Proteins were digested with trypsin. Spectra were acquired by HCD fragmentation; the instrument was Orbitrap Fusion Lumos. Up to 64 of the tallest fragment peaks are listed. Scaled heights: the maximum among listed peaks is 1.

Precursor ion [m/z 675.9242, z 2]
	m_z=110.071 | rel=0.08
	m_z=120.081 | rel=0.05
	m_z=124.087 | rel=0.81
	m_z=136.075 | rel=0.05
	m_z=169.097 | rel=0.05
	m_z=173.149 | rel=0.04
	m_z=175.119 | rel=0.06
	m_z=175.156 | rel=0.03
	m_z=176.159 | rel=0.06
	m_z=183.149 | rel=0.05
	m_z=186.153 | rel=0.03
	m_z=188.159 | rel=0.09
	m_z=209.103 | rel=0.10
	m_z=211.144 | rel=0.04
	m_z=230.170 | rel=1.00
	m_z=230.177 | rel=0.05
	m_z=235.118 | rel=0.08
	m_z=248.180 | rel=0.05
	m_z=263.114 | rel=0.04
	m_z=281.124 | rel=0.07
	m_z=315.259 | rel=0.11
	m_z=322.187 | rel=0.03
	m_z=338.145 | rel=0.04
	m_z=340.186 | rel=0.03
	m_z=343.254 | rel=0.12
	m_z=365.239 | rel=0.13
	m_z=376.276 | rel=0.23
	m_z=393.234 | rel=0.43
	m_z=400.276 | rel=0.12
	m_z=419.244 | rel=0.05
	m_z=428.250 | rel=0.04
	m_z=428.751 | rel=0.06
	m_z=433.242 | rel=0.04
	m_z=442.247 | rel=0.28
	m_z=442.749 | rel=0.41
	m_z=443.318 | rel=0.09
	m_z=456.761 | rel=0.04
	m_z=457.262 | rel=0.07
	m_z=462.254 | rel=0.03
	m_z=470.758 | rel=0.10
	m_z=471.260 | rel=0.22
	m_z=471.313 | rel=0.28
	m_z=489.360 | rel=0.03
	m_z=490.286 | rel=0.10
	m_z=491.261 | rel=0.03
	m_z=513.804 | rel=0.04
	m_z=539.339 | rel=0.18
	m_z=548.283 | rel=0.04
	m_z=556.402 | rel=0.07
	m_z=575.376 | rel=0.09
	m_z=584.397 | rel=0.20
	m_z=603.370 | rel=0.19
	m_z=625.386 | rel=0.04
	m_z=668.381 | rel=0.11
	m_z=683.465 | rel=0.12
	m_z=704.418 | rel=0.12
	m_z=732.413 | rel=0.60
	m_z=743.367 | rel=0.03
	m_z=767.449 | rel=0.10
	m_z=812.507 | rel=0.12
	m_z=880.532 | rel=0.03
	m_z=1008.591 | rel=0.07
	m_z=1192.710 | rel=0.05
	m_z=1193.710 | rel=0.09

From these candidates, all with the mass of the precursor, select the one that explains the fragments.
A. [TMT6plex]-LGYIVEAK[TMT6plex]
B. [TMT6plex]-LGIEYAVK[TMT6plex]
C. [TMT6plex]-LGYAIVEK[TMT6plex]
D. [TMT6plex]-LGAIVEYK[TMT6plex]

[TMT6plex]-LGAIVEYK[TMT6plex], candidate D. Matched b and y ions: 4 for A, 4 for B, 4 for C and 12 for D.

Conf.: 0.99
Explained peaks: imm(Y) (136.075), cleaved tag (230.170), a1+ (315.259), b1+ (343.254), y1+ (376.276), b2+ (400.276), a3+ (443.318), b3+ (471.313), y2+ (539.339), a4+ (556.402), b4+ (584.397), y3+ (668.381), b5+ (683.465), y4+ (767.449), b6+ (812.507), y5+ (880.532), y7+ (1008.591)